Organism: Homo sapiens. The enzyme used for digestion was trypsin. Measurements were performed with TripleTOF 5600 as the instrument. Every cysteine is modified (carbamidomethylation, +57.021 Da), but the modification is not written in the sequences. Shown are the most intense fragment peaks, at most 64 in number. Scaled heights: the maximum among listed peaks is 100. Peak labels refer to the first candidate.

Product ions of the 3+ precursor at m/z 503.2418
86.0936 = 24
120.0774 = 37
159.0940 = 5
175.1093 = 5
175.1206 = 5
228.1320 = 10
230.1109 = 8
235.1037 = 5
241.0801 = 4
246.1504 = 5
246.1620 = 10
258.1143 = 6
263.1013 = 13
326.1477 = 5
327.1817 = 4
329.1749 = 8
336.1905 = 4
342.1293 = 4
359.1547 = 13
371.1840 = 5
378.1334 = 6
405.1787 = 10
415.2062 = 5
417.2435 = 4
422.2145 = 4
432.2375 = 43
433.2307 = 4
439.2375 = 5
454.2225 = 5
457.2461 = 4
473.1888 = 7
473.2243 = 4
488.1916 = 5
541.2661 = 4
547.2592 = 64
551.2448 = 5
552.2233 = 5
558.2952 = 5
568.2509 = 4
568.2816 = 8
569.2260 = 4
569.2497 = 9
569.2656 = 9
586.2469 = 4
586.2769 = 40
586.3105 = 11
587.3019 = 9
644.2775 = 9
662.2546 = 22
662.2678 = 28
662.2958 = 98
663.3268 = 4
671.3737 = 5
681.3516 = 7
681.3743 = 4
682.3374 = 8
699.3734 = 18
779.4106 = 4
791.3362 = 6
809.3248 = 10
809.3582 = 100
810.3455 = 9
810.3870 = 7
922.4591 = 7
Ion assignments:
175.12  y1 +R
432.24  y3 +WA
547.26  y4 +D
662.30  y5 +D
809.36  y6 +F
405.18  y6(2+)
922.46  y7 +I
228.13  b2 +LN
457.25  b4 +TQ
586.28  b5 +E
699.37  b6 +I
415.21  y3-17
644.28  y5-18
791.34  y6-18
439.24  b4-18
568.28  b5-18
569.25  b5-17
681.35  b6-18
682.34  b6-17
558.30  a5
671.37  a6
378.13  internal FDD
86.09  imm(L/I)
159.09  imm(W)
Rank 1: LNTQEIFDDWAR
Assignment confidence: 0.99
Formula: C67H98N18O22
Theoretical neutral mass: 1506.7103 Da
Intensity explained: 62%
Precursor neutral mass: 1506.704 Da
Order not fixed by the main ion series: L1-N2, T3-Q4, W10-A11